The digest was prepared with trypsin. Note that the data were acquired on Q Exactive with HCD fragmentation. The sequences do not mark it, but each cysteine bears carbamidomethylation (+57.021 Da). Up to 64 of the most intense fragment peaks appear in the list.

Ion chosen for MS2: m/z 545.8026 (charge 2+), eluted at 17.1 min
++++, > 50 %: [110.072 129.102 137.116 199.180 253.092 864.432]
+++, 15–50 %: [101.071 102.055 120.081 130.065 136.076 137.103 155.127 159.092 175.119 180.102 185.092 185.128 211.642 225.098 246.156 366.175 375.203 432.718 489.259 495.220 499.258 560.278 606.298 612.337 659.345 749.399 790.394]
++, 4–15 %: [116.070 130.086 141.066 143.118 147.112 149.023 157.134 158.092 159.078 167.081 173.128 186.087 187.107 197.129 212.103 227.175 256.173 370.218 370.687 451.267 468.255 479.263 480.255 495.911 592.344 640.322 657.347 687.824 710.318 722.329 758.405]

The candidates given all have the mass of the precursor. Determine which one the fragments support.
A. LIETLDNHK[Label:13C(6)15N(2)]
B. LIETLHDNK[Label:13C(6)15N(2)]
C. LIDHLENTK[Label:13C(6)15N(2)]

C, which is LIDHLENTK[Label:13C(6)15N(2)]. The matched b and y ions number 5 for A, 5 for B and 13 for C.

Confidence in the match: almost certain, 99%
Fragment matches: 102.055 (imm E), 110.072 (imm H), 137.116 (y1-18), 155.127 (y1), 199.180 (a2), 227.175 (b2), 256.173 (y2), 366.175 (internal IDH), 370.218 (y3), 375.203 (y6^2), 432.718 (y7^2), 451.267 (a4), 479.263 (b4), 480.255 (y8-18^2), 489.259 (y8^2), 495.220 (internal DHLE), 499.258 (y4), 592.344 (b5), 612.337 (y5), 749.399 (y6), 864.432 (y7)